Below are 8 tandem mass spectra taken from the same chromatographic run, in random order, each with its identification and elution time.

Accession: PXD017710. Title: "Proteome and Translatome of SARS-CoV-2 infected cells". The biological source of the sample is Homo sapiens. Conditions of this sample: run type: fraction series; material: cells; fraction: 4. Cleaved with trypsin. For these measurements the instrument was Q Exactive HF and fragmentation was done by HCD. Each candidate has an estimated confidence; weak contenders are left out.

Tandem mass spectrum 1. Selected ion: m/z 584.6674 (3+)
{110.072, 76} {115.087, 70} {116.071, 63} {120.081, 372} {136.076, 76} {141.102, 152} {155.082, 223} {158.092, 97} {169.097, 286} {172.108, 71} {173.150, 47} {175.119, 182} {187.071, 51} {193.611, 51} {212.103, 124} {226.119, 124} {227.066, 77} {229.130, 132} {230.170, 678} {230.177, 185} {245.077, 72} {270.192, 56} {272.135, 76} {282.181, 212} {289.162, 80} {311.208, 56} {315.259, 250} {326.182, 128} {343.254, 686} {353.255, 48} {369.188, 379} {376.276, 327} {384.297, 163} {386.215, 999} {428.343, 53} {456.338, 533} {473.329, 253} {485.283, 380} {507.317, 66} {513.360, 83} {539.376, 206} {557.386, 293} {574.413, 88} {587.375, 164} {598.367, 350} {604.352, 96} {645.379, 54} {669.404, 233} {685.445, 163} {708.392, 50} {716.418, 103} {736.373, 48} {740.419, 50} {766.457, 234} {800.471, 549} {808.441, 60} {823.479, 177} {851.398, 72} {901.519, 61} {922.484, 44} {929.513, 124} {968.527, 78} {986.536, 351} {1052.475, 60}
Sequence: (+229.16)-LLTQDEGPALVPGGR
Confidence: almost certain, 99%
Peak annotations:
{110.072, 76}[?] {115.087, 70}[?] {116.071, 63}[?] {120.081, 372}[?] {136.076, 76}[?] {141.102, 152}[internal PA-CO] {155.082, 223}[internal GP] {158.092, 97}[y1-NH3] {169.097, 286}[internal PA] {172.108, 71}[?] {173.150, 47}[?] {175.119, 182}[y1] {187.071, 51}[internal EG] {193.611, 51}[y4^2] {212.103, 124}[internal PGG] {226.119, 124}[internal GPA] {227.066, 77}[internal DE-H2O] {229.130, 132}[?] {230.170, 678}[cleaved tag] {230.177, 185}[?] {245.077, 72}[internal DE] {270.192, 56}[?] {272.135, 76}[y3-NH3] {282.181, 212}[internal PAL] {289.162, 80}[y3] {311.208, 56}[?] {315.259, 250}[a1] {326.182, 128}[?] {343.254, 686}[b1] {353.255, 48}[?] {369.188, 379}[y4-NH3] {376.276, 327}[?] {384.297, 163}[?] {386.215, 999}[y4] {428.343, 53}[a2] {456.338, 533}[b2] {473.329, 253}[?] {485.283, 380}[y5] {507.317, 66}[?] {513.360, 83}[?] {539.376, 206}[b3-H2O] {557.386, 293}[b3] {574.413, 88}[?] {587.375, 164}[?] {598.367, 350}[y6] {604.352, 96}[?] {645.379, 54}[?] {669.404, 233}[y7] {685.445, 163}[b4] {708.392, 50}[?] {716.418, 103}[?] {736.373, 48}[?] {740.419, 50}[?] {766.457, 234}[y8] {800.471, 549}[b5] {808.441, 60}[?] {823.479, 177}[y9] {851.398, 72}[?] {901.519, 61}[a6] {922.484, 44}[?] {929.513, 124}[b6] {968.527, 78}[b7-H2O] {986.536, 351}[b7] {1052.475, 60}[?]
RT (min): 83.4

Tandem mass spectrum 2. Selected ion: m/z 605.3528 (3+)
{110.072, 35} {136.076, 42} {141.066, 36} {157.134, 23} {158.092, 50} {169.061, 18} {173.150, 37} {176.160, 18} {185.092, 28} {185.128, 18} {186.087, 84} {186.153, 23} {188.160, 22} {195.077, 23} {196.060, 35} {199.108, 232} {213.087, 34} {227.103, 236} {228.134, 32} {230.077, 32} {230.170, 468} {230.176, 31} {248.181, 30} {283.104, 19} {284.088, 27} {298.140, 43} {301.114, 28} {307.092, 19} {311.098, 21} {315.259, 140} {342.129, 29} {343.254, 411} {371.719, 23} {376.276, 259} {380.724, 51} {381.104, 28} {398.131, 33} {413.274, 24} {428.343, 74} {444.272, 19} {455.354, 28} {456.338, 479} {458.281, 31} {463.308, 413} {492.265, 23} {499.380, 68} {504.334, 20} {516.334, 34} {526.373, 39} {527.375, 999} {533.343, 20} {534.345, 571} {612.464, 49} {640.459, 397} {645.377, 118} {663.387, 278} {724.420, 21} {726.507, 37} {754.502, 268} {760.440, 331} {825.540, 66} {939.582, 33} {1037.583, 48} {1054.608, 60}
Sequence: (+229.16)-LIAINANDPEASK(+229.16)
Confidence: almost certain, 99%
Peak annotations:
{110.072, 35}[?] {136.076, 42}[?] {141.066, 36}[?] {157.134, 23}[internal IA-CO] {158.092, 50}[internal NA-CO] {169.061, 18}[?] {173.150, 37}[?] {176.160, 18}[?] {185.092, 28}[internal DP-CO] {185.128, 18}[internal IA] {186.087, 84}[internal NA] {186.153, 23}[?] {188.160, 22}[?] {195.077, 23}[?] {196.060, 35}[?] {199.108, 232}[internal PE-CO] {213.087, 34}[internal DP] {227.103, 236}[internal PE] {228.134, 32}[internal IN] {230.077, 32}[internal ND] {230.170, 468}[cleaved tag] {230.176, 31}[?] {248.181, 30}[?] {283.104, 19}[?] {284.088, 27}[?] {298.140, 43}[internal PEA] {301.114, 28}[internal AND] {307.092, 19}[?] {311.098, 21}[?] {315.259, 140}[a1] {342.129, 29}[internal DPE] {343.254, 411}[b1] {371.719, 23}[y5-H2O^2] {376.276, 259}[y1] {380.724, 51}[y5^2] {381.104, 28}[?] {398.131, 33}[?] {413.274, 24}[?] {428.343, 74}[a2] {444.272, 19}[?] {455.354, 28}[?] {456.338, 479}[b2] {458.281, 31}[?] {463.308, 413}[y2] {492.265, 23}[?] {499.380, 68}[a3] {504.334, 20}[?] {516.334, 34}[y3-H2O] {526.373, 39}[?] {527.375, 999}[b3] {533.343, 20}[?] {534.345, 571}[y3] {612.464, 49}[a4] {640.459, 397}[b4] {645.377, 118}[y4-H2O] {663.387, 278}[y4] {724.420, 21}[?] {726.507, 37}[a5] {754.502, 268}[b5] {760.440, 331}[y5] {825.540, 66}[b6] {939.582, 33}[b7] {1037.583, 48}[b8-NH3] {1054.608, 60}[b8]
RT (min): 78.9

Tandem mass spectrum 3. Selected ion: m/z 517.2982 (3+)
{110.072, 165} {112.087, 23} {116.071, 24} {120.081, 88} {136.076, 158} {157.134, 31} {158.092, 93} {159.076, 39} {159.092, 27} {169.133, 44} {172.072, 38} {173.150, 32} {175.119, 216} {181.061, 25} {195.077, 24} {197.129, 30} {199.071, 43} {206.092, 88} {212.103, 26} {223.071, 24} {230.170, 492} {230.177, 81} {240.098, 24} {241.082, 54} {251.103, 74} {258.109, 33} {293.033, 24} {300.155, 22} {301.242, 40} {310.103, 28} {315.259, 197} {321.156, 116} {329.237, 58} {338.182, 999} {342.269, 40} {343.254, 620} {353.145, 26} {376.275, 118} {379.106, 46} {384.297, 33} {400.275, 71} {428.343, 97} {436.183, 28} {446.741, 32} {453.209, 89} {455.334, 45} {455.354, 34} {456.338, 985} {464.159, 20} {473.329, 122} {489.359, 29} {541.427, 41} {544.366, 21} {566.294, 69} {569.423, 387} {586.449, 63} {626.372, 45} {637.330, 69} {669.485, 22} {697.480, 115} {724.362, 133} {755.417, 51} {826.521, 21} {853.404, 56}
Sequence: (+229.16)-IIIQESALDYR
Confidence: almost certain, 99%
Peak annotations:
{110.072, 165}[?] {112.087, 23}[imm(R-NH3)] {116.071, 24}[?] {120.081, 88}[?] {136.076, 158}[imm(Y)] {157.134, 31}[?] {158.092, 93}[y1-NH3] {159.076, 39}[internal SA] {159.092, 27}[?] {169.133, 44}[?] {172.072, 38}[?] {173.150, 32}[?] {175.119, 216}[y1] {181.061, 25}[?] {195.077, 24}[?] {197.129, 30}[?] {199.071, 43}[?] {206.092, 88}[?] {212.103, 26}[?] {223.071, 24}[?] {230.170, 492}[cleaved tag] {230.177, 81}[?] {240.098, 24}[internal QE-H2O] {241.082, 54}[?] {251.103, 74}[?] {258.109, 33}[internal QE] {293.033, 24}[?] {300.155, 22}[internal ALD] {301.242, 40}[?] {310.103, 28}[?] {315.259, 197}[a1] {321.156, 116}[y2-NH3] {329.237, 58}[?] {338.182, 999}[y2] {342.269, 40}[?] {343.254, 620}[b1] {353.145, 26}[?] {376.275, 118}[?] {379.106, 46}[?] {384.297, 33}[?] {400.275, 71}[?] {428.343, 97}[a2] {436.183, 28}[y3-NH3] {446.741, 32}[?] {453.209, 89}[y3] {455.334, 45}[?] {455.354, 34}[?] {456.338, 985}[b2] {464.159, 20}[?] {473.329, 122}[?] {489.359, 29}[?] {541.427, 41}[a3] {544.366, 21}[?] {566.294, 69}[y4] {569.423, 387}[b3] {586.449, 63}[?] {626.372, 45}[?] {637.330, 69}[y5] {669.485, 22}[a4] {697.480, 115}[b4] {724.362, 133}[y6] {755.417, 51}[?] {826.521, 21}[b5] {853.404, 56}[y7]
RT (min): 87.4

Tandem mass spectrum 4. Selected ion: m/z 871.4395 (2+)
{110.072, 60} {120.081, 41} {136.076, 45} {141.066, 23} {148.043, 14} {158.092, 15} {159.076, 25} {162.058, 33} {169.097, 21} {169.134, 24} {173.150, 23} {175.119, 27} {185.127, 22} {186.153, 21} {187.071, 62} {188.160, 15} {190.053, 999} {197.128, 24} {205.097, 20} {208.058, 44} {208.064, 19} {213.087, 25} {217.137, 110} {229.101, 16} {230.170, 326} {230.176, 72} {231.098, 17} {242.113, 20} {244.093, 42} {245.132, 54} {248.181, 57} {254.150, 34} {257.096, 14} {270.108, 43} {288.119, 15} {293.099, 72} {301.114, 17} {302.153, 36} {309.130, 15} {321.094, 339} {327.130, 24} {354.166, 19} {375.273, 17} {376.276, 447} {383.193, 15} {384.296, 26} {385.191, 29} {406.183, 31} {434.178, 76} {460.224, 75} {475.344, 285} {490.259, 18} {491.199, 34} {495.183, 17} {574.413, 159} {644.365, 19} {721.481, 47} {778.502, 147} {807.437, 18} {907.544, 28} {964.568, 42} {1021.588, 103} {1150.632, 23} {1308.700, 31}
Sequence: (+42.01)-M(+15.99)MLGTEGGEGFVVK(+229.16)
Confidence: highly likely, 95%
Peak annotations:
{110.072, 60}[?] {120.081, 41}[imm(F)] {136.076, 45}[?] {141.066, 23}[internal GT-H2O] {148.043, 14}[?] {158.092, 15}[?] {159.076, 25}[internal GT] {162.058, 33}[a1] {169.097, 21}[?] {169.134, 24}[?] {173.150, 23}[?] {175.119, 27}[?] {185.127, 22}[?] {186.153, 21}[?] {187.071, 62}[internal EG] {188.160, 15}[?] {190.053, 999}[b1] {197.128, 24}[?] {205.097, 20}[internal GF] {208.058, 44}[?] {208.064, 19}[?] {213.087, 25}[internal TE-H2O] {217.137, 110}[internal ML-CO] {229.101, 16}[?] {230.170, 326}[cleaved tag] {230.176, 72}[?] {231.098, 17}[internal TE] {242.113, 20}[?] {244.093, 42}[internal EGG] {245.132, 54}[internal ML] {248.181, 57}[?] {254.150, 34}[?] {257.096, 14}[b2-CH4SO] {270.108, 43}[internal GTE-H2O] {288.119, 15}[internal GTE] {293.099, 72}[a2] {301.114, 17}[internal GGEG] {302.153, 36}[internal MLG] {309.130, 15}[?] {321.094, 339}[b2] {327.130, 24}[?] {354.166, 19}[?] {375.273, 17}[?] {376.276, 447}[y1] {383.193, 15}[?] {384.296, 26}[?] {385.191, 29}[?] {406.183, 31}[a3] {434.178, 76}[b3] {460.224, 75}[?] {475.344, 285}[y2] {490.259, 18}[?] {491.199, 34}[b4] {495.183, 17}[?] {574.413, 159}[y3] {644.365, 19}[?] {721.481, 47}[y4] {778.502, 147}[y5] {807.437, 18}[?] {907.544, 28}[y6] {964.568, 42}[y7] {1021.588, 103}[y8] {1150.632, 23}[y9] {1308.700, 31}[y11]
RT (min): 103.9

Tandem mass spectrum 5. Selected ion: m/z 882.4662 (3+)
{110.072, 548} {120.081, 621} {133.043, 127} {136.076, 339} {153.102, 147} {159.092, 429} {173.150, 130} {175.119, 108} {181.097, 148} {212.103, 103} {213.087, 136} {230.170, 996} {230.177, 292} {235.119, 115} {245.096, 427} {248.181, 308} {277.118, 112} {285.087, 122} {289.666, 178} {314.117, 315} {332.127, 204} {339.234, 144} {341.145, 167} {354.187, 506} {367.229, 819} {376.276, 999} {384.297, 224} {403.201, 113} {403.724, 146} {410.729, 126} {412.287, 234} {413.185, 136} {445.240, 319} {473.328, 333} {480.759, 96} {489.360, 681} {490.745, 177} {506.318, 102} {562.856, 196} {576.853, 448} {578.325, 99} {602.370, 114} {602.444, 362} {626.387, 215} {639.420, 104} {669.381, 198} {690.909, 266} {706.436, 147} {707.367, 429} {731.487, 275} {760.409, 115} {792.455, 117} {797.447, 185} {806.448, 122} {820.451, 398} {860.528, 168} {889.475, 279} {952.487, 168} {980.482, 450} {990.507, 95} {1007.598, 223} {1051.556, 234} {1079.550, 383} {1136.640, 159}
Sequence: (+229.16)-HPNEIC(+57.02)VPM(+15.99)SVEFEELLK(+229.16)
Confidence: almost certain, 99%
Peak annotations:
{110.072, 548}[imm(H)] {120.081, 621}[imm(F)] {133.043, 127}[imm(C(cam))] {136.076, 339}[?] {153.102, 147}[?] {159.092, 429}[?] {173.150, 130}[?] {175.119, 108}[?] {181.097, 148}[?] {212.103, 103}[internal PN] {213.087, 136}[?] {230.170, 996}[cleaved tag] {230.177, 292}[?] {235.119, 115}[?] {245.096, 427}[internal PM(+15.99)] {248.181, 308}[?] {277.118, 112}[internal EF] {285.087, 122}[?] {289.666, 178}[b3^2] {314.117, 315}[internal PM(+15.99)S-H2O] {332.127, 204}[internal PM(+15.99)S] {339.234, 144}[a1] {341.145, 167}[internal PNE] {354.187, 506}[b4^2] {367.229, 819}[b1] {376.276, 999}[y1] {384.297, 224}[?] {403.201, 113}[?] {403.724, 146}[?] {410.729, 126}[b5^2] {412.287, 234}[?] {413.185, 136}[?] {445.240, 319}[?] {473.328, 333}[?] {480.759, 96}[?] {489.360, 681}[y2] {490.745, 177}[b6^2] {506.318, 102}[?] {562.856, 196}[?] {576.853, 448}[?] {578.325, 99}[b3] {602.370, 114}[?] {602.444, 362}[y3] {626.387, 215}[?] {639.420, 104}[?] {669.381, 198}[?] {690.909, 266}[?] {706.436, 147}[?] {707.367, 429}[b4] {731.487, 275}[y4] {760.409, 115}[?] {792.455, 117}[a5] {797.447, 185}[?] {806.448, 122}[?] {820.451, 398}[b5] {860.528, 168}[y5] {889.475, 279}[?] {952.487, 168}[a6] {980.482, 450}[b6] {990.507, 95}[?] {1007.598, 223}[y6] {1051.556, 234}[a7] {1079.550, 383}[b7] {1136.640, 159}[y7]
RT (min): 114.0

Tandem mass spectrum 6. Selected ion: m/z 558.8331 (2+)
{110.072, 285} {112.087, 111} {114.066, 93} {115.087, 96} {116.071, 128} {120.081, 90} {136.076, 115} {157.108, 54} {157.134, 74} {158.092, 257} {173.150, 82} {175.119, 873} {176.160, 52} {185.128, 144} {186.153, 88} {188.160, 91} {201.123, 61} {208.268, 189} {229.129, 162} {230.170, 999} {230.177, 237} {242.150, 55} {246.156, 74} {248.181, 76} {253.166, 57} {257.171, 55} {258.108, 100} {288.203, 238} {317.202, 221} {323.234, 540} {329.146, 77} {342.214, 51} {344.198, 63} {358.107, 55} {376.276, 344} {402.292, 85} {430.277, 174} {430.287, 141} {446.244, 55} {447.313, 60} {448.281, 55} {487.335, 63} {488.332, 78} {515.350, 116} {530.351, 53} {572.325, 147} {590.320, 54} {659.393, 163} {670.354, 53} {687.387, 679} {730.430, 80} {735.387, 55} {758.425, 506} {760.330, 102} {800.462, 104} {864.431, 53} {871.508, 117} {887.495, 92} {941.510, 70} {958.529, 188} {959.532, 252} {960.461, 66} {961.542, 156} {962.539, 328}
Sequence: (+229.16)-SIQEALAR
Confidence: almost certain, 98%
Peak annotations:
{110.072, 285}[?] {112.087, 111}[imm(R-NH3)] {114.066, 93}[?] {115.087, 96}[?] {116.071, 128}[?] {120.081, 90}[?] {136.076, 115}[?] {157.108, 54}[y1-H2O] {157.134, 74}[?] {158.092, 257}[y1-NH3] {173.150, 82}[?] {175.119, 873}[y1] {176.160, 52}[?] {185.128, 144}[?] {186.153, 88}[?] {188.160, 91}[?] {201.123, 61}[?] {208.268, 189}[?] {229.129, 162}[y2-NH3] {230.170, 999}[cleaved tag] {230.177, 237}[?] {242.150, 55}[?] {246.156, 74}[y2] {248.181, 76}[?] {253.166, 57}[?] {257.171, 55}[?] {258.108, 100}[?] {288.203, 238}[?] {317.202, 221}[b1] {323.234, 540}[?] {329.146, 77}[internal QEA] {342.214, 51}[y3-NH3] {344.198, 63}[?] {358.107, 55}[?] {376.276, 344}[?] {402.292, 85}[a2] {430.277, 174}[y4] {430.287, 141}[b2] {446.244, 55}[?] {447.313, 60}[?] {448.281, 55}[?] {487.335, 63}[?] {488.332, 78}[?] {515.350, 116}[?] {530.351, 53}[a3] {572.325, 147}[?] {590.320, 54}[?] {659.393, 163}[a4] {670.354, 53}[b4-NH3] {687.387, 679}[b4] {730.430, 80}[a5] {735.387, 55}[?] {758.425, 506}[b5] {760.330, 102}[?] {800.462, 104}[y7] {864.431, 53}[?] {871.508, 117}[b6] {887.495, 92}[?] {941.510, 70}[?] {958.529, 188}[?] {959.532, 252}[?] {960.461, 66}[?] {961.542, 156}[?] {962.539, 328}[?]
RT (min): 40.9

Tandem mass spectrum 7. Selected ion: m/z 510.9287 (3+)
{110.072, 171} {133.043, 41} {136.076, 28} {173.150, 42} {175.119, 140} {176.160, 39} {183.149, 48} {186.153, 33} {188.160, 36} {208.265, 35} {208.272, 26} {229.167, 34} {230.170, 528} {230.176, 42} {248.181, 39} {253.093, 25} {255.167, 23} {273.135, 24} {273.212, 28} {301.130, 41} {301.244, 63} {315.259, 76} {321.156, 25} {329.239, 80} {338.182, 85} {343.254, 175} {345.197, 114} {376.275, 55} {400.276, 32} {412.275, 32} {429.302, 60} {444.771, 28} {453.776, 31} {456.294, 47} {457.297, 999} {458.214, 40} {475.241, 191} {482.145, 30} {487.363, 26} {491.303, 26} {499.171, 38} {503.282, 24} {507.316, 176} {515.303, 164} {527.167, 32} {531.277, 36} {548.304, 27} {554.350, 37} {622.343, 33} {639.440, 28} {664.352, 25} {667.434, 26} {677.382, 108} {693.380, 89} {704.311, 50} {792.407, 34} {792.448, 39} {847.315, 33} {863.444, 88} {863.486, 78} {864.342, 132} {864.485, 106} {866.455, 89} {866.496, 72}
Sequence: (+229.16)-INPIC(+57.02)NDHYR
Confidence: almost certain, 99%
Peak annotations:
{110.072, 171}[imm(H)] {133.043, 41}[imm(C(cam))] {136.076, 28}[imm(Y)] {173.150, 42}[?] {175.119, 140}[y1] {176.160, 39}[?] {183.149, 48}[?] {186.153, 33}[?] {188.160, 36}[?] {208.265, 35}[?] {208.272, 26}[?] {229.167, 34}[?] {230.170, 528}[cleaved tag] {230.176, 42}[?] {248.181, 39}[?] {253.093, 25}[internal DH] {255.167, 23}[?] {273.135, 24}[internal HY-CO] {273.212, 28}[?] {301.130, 41}[internal HY] {301.244, 63}[?] {315.259, 76}[a1] {321.156, 25}[y2-NH3] {329.239, 80}[?] {338.182, 85}[y2] {343.254, 175}[b1] {345.197, 114}[?] {376.275, 55}[?] {400.276, 32}[?] {412.275, 32}[?] {429.302, 60}[a2] {444.771, 28}[?] {453.776, 31}[?] {456.294, 47}[?] {457.297, 999}[b2] {458.214, 40}[y3-NH3] {475.241, 191}[y3] {482.145, 30}[?] {487.363, 26}[?] {491.303, 26}[?] {499.171, 38}[?] {503.282, 24}[?] {507.316, 176}[?] {515.303, 164}[?] {527.167, 32}[internal C(+57.02)NDH] {531.277, 36}[?] {548.304, 27}[?] {554.350, 37}[b3] {622.343, 33}[?] {639.440, 28}[a4] {664.352, 25}[?] {667.434, 26}[b4] {677.382, 108}[?] {693.380, 89}[?] {704.311, 50}[y5] {792.407, 34}[?] {792.448, 39}[?] {847.315, 33}[y6-NH3] {863.444, 88}[?] {863.486, 78}[?] {864.342, 132}[y6] {864.485, 106}[?] {866.455, 89}[?] {866.496, 72}[?]
RT (min): 32.9

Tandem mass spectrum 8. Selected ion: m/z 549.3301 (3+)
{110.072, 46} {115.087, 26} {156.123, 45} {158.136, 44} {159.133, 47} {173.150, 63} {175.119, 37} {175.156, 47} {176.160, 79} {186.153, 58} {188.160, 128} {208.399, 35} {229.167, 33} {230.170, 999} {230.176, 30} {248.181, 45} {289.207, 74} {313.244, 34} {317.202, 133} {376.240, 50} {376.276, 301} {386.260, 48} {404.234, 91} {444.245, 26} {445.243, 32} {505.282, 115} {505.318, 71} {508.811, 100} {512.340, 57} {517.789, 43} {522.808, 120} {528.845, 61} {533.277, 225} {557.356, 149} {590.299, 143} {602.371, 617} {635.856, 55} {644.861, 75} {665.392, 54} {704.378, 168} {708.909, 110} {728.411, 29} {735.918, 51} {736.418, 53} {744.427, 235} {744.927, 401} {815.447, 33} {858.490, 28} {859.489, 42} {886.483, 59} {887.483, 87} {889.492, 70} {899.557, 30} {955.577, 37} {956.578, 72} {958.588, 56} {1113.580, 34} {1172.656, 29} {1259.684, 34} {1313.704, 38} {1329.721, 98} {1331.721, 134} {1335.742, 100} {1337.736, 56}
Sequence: (+229.16)-SSEGPK(+229.16)PEK(+229.16)
Confidence: almost certain, 99%
Peak annotations:
{110.072, 46}[?] {115.087, 26}[?] {156.123, 45}[?] {158.136, 44}[?] {159.133, 47}[?] {173.150, 63}[?] {175.119, 37}[?] {175.156, 47}[?] {176.160, 79}[?] {186.153, 58}[?] {188.160, 128}[?] {208.399, 35}[?] {229.167, 33}[?] {230.170, 999}[cleaved tag] {230.176, 30}[?] {248.181, 45}[?] {289.207, 74}[a1] {313.244, 34}[?] {317.202, 133}[b1] {376.240, 50}[a2] {376.276, 301}[y1] {386.260, 48}[?] {404.234, 91}[b2] {444.245, 26}[?] {445.243, 32}[?] {505.282, 115}[a3] {505.318, 71}[y2] {508.811, 100}[?] {512.340, 57}[internal GPK(+229.16)] {517.789, 43}[?] {522.808, 120}[b6^2] {528.845, 61}[y5^2] {533.277, 225}[b3] {557.356, 149}[y6^2] {590.299, 143}[b4] {602.371, 617}[y3] {635.856, 55}[b8^2] {644.861, 75}[?] {665.392, 54}[y8^2] {704.378, 168}[?] {708.909, 110}[?] {728.411, 29}[?] {735.918, 51}[?] {736.418, 53}[?] {744.427, 235}[?] {744.927, 401}[?] {815.447, 33}[?] {858.490, 28}[?] {859.489, 42}[?] {886.483, 59}[?] {887.483, 87}[?] {889.492, 70}[?] {899.557, 30}[?] {955.577, 37}[?] {956.578, 72}[?] {958.588, 56}[?] {1113.580, 34}[?] {1172.656, 29}[?] {1259.684, 34}[?] {1313.704, 38}[?] {1329.721, 98}[?] {1331.721, 134}[?] {1335.742, 100}[?] {1337.736, 56}[?]
RT (min): 18.6